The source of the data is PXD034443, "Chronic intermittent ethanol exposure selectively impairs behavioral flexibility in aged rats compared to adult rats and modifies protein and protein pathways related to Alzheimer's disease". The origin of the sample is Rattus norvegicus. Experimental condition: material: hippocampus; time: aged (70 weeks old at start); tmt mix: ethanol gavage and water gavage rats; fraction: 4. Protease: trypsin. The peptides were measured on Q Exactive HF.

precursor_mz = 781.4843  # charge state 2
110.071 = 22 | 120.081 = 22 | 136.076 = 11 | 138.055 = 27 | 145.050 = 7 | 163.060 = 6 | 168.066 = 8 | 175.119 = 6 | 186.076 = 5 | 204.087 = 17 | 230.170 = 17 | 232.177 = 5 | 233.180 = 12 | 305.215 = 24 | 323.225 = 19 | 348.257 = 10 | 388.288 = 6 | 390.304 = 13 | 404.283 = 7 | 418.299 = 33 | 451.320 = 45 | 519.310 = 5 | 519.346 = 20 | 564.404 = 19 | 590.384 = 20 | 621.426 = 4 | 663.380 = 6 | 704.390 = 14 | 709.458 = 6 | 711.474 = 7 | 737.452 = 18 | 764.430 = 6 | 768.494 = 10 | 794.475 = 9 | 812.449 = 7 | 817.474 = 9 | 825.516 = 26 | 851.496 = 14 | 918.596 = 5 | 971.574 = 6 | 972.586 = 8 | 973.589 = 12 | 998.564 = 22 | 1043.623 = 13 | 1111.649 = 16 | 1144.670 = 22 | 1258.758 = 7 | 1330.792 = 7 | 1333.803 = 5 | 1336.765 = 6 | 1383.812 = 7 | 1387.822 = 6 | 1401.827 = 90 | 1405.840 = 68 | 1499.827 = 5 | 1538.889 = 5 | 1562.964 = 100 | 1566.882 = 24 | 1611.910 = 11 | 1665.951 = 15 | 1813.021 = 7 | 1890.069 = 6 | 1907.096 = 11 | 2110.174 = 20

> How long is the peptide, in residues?
The peptide is 9 residues long.

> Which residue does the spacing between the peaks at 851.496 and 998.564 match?
Observed difference: 147.068. Matching residue: phenylalanine (F). Residue mass: 147.068.

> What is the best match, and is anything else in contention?
[TMTpro]-LTAFGGFLK[TMTpro]
Match confidence: 0.99

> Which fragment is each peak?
[(451.320, "y1"), (418.299, "b1"), (825.516, "y5"), (305.215, "cleaved tag"), (998.564, "b7"), (120.081, "immonium F"), (1144.670, "y8"), (590.384, "b3"), (519.346, "b2"), (564.404, "y2"), (737.452, "b4"), (1111.649, "b8"), (851.496, "b6"), (1043.623, "y7"), (390.304, "a1"), (768.494, "y4"), (794.475, "b5"), (972.586, "y6"), (711.474, "y3"), (709.458, "a4")]

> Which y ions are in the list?
y1, y2, y3, y4, y5, y6, y7 and y8.

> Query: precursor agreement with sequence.
Error in ppm: +1.0 (calculated m/z 781.4835).